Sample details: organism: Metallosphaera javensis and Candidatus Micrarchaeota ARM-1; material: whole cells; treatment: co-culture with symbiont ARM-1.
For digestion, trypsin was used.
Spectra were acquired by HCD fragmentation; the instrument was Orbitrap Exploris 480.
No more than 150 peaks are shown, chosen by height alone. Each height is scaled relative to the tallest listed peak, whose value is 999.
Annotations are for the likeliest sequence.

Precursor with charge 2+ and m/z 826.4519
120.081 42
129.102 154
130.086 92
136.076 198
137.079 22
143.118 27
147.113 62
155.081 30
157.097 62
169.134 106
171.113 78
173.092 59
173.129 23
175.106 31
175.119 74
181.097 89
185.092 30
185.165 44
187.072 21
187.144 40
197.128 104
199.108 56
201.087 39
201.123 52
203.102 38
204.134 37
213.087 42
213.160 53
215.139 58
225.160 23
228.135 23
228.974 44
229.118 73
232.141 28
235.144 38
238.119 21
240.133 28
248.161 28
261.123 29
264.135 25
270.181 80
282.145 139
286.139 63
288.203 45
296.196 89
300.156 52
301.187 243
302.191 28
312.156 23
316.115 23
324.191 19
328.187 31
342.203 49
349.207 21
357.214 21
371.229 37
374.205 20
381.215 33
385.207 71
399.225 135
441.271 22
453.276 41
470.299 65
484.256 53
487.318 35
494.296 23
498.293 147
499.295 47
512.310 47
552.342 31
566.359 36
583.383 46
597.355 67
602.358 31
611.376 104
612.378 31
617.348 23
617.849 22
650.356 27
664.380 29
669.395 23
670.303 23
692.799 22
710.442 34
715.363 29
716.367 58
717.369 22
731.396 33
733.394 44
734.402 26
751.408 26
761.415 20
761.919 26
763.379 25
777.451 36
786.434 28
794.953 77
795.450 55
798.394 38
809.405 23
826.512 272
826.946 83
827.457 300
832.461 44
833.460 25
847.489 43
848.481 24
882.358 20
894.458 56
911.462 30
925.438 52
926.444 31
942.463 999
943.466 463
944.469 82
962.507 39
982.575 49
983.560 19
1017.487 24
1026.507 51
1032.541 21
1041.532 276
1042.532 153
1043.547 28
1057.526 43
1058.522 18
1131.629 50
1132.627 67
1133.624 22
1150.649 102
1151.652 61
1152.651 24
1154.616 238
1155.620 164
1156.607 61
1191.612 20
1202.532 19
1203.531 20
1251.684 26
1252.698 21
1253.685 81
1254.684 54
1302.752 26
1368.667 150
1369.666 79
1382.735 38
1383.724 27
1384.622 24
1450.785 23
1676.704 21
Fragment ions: y1 +R 175.119, y2 +I 288.203, y6 716.367, y8 +PE 942.463, y9 +V 1041.532, y10 +L 1154.616, y11 +V 1253.685, y12 +E 1382.735, b2 +LG 171.113, b3 +V 270.181, b4 +E 399.225, b5 +V 498.293, b6 +L 611.376, b7 +V 710.442, y8-17 925.438, b4-18 381.215, a2 143.118, a4 371.229, a5 470.299, a6 583.383, int(GVE) 286.139, int(EVL-18) 324.191, int(VEV) 328.187, int(EVL) 342.203, int(GVEV) 385.207, int(VEVL) 441.271, b5 isotope 499.295, b6 isotope 612.378, y6 isotope 717.369, y8-17 isotope 926.444, y8 isotope 943.466, y8 2nd isotope 944.469, y9 isotope 1042.532, y10 isotope 1155.620, y11 isotope 1254.684
Leading candidate: LGVEVLVPENGQEIR 0.99
Modified residues: none
Molecular formula: C72H122N20O24
Precursor error: -2.9 ppm
Measured neutral mass: 1650.889 Da
Residues whose order the peaks leave open: L1-G2, P8-E9, N10-E13